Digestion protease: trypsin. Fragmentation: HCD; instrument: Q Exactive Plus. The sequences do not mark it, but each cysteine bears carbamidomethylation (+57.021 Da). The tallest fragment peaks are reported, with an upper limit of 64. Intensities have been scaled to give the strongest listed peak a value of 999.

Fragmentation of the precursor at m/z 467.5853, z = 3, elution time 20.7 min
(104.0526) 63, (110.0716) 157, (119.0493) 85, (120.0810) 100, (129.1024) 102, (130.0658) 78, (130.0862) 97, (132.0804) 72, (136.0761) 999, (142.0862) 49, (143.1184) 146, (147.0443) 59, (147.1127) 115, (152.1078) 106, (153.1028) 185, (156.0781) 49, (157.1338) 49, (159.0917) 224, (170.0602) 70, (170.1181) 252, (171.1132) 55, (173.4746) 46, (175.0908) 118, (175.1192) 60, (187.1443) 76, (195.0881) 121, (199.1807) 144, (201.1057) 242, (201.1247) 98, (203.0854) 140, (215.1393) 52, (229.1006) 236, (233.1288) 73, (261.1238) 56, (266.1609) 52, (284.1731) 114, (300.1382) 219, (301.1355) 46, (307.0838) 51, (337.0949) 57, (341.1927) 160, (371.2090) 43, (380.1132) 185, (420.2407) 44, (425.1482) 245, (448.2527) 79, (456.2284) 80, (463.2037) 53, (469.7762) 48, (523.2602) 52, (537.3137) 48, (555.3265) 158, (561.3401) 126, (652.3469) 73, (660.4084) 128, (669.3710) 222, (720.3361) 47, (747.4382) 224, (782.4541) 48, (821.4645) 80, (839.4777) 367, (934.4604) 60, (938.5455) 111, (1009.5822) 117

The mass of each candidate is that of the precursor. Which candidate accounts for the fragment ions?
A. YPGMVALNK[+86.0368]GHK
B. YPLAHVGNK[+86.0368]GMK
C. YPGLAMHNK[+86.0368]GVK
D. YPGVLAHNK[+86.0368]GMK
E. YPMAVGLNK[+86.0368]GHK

E, that is, YPMAVGLNK[+86.0368]GHK. b and y ions with a match: 7 for A, 3 for B, 3 for C, 2 for D and 13 for E.

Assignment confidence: fairly confident
Annotated peaks:
147.1127	y1+
284.1731	y2+
341.1927	y3+
555.3265	y4+
669.3710	y5+
782.4541	y6+
839.4777	y7+
420.2407	y7++
938.5455	y8+
469.7762	y8++
1009.5822	y9+
261.1238	b2+
463.2037	b4+
129.1024	y1-H2O+
130.0862	y1-NH3+
266.1609	y2-H2O+
537.3137	y4-H2O+
652.3469	y5-NH3+
233.1288	a2+
300.1382	PMA internal
456.2284	PMAVG internal
523.2602	NK[+86.0368]GH internal
104.0526	M immonium
110.0716	H immonium
136.0761	Y immonium